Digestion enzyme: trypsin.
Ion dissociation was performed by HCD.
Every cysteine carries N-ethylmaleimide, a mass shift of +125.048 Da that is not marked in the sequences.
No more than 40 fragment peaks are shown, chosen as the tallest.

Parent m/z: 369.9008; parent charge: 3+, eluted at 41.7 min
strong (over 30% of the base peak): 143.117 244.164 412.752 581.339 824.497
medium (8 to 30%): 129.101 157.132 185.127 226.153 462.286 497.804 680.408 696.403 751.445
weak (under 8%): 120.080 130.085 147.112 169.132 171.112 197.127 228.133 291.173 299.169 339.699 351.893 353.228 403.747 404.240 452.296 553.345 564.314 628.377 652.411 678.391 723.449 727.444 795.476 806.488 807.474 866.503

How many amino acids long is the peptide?
10 amino acid residues.

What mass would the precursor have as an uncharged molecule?
Take the m/z, subtract 1.00728, multiply what remains by 3, and you get 1106.681 Da.

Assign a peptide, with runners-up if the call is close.
IAVPVRVEPK
Estimated confidence: confident

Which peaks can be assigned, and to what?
{"y1": 147.112, "y2": 244.164, "y5": 628.377, "y6": 727.444, "y7": 824.497, "y7++": 412.752, "y8++": 462.286, "y9++": 497.804, "b2": 185.127, "y1-H2O": 129.101, "y1-NH3": 130.085, "y2-H2O": 226.153, "y7-H2O": 806.488, "y7-NH3": 807.474, "y7-H2O++": 403.747, "y7-NH3++": 404.240, "a2": 157.132, "internal AV-CO": 143.117, "internal VP-CO": 169.132, "internal AV": 171.112, "internal VP": 197.127, "internal PVR": 353.228, "internal VPVR": 452.296, "internal PVRVE": 581.339, "internal PVRVEP": 678.391}

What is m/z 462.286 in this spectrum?
Identity of m/z 462.286: y8++ - the last 8 residues (VPVRVEPK), charge 2+.

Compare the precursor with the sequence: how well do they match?
Referenced to the computed m/z of 369.9010, the error is -0.5 ppm.

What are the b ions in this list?
b2.

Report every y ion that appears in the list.
y1, y2, y5, y6, y7, y8 and y9.